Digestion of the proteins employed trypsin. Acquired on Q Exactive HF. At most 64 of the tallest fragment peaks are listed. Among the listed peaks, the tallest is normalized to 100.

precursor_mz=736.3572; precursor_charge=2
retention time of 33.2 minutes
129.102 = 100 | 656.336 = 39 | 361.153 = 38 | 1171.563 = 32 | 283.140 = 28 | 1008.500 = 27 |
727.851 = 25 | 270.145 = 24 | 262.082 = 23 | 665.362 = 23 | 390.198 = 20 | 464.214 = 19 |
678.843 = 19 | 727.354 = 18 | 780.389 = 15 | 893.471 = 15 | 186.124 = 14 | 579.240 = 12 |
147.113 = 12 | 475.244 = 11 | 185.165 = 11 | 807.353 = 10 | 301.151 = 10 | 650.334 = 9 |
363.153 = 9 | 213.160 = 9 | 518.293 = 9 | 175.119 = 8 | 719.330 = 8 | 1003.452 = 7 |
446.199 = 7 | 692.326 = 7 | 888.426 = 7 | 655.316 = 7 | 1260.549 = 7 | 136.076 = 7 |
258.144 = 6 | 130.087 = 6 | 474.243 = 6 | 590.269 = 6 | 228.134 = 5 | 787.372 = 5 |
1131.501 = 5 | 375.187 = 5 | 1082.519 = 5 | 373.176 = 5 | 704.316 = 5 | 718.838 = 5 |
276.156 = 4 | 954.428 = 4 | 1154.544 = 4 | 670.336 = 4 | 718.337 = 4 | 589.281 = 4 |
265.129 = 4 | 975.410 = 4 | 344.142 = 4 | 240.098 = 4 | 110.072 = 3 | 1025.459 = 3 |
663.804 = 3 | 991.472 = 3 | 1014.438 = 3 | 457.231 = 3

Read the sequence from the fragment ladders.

The precursor sits at m/z 736.3572 with charge 2+, so the neutral mass is 1470.700 Da.

We read the y series from the C-terminus, starting from water plus a proton (19.018):
y1 147.113: +128.095 = K
y2 276.156: +129.043 = E
y3 390.198: +114.042 = N
y4 518.293: +128.095 = K
y5 665.362: +147.069 = F
y6 780.389: +115.027 = D
y7 893.471: +113.082 = L/I
y8 1008.500: +115.029 = D
y9 1171.563: +163.063 = Y
From the last y ion to the intact peptide (MH+): 300.14 = residues not identified by this step

b series read N-terminus first; origin at a proton (1.007):
b? 301.151: +300.144 = residues not identified by this step
b? 464.214: +163.063 = Y
b? 579.240: +115.026 = D
b? 692.326: +113.086 = L/I
b? 807.353: +115.027 = D
b? 954.428: +147.075 = F
b? 1082.519: +128.091 = K
(MH+ - H2O) less the final b ion: 371.18 = residues not identified by this step

These singly charged ions give only part of the sequence: [gap 300.144]YDLDFKNEK. I and L are not distinguished.

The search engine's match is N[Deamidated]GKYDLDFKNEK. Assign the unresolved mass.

The gap of 300.144 is N[Deamidated]GK, calculated 300.143.
Calculated mass 1470.699 Da; observed 1470.700 Da.

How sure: 0.99
Peaks accounted for:
y1-H2O: 129.102
y9: 1171.563
b3-H2O: 283.140
y8: 1008.500
precursor-NH3^2+: 727.851
y5: 665.362
y3: 390.198
b4: 464.214
y11^2+: 678.843
precursor-H2O^2+: 727.354
y6: 780.389
y7: 893.471
GK internal: 186.124
b5: 579.240
y1: 147.113
b7: 807.353
b3: 301.151
y10^2+: 650.334
y4: 518.293
b4-H2O: 446.199
b6: 692.326
immonium Y: 136.076
y2-H2O: 258.144
y1-NH3: 130.087
b10-NH3^2+: 590.269
b9: 1082.519
y3-NH3: 373.176
y2: 276.156
b8: 954.428
y9-NH3: 1154.544
y11-NH3^2+: 670.336
y8-NH3: 991.472